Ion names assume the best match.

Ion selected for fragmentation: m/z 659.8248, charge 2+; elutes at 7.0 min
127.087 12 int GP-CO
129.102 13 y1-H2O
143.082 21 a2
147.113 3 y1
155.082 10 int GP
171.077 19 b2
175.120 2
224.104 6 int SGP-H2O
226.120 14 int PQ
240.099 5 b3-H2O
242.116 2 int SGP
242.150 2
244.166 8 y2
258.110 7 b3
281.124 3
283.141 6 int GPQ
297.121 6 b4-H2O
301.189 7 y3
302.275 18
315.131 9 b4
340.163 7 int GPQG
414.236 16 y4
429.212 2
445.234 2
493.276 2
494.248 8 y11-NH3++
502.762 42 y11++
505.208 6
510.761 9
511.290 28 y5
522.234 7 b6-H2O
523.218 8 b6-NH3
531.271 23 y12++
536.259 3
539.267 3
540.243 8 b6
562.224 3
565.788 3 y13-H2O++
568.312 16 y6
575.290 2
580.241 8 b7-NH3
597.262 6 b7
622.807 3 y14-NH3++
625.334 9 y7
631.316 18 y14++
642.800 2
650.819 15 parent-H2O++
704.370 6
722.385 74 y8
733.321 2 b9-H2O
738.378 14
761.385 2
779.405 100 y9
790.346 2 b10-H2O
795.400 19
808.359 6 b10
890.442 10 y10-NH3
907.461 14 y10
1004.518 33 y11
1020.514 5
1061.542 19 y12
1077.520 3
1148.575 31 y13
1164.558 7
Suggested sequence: GP[+15.9949]SGPQGPGGPP[+15.9949]GPK
How sure: 0.75
Alternatives: other, 0.25

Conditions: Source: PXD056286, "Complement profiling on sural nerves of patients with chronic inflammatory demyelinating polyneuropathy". Species: Homo sapiens. Sample details: material: sural nerve. Cleavage enzyme: trypsin. Recorded with HCD fragmentation (instrument: Q Exactive HF).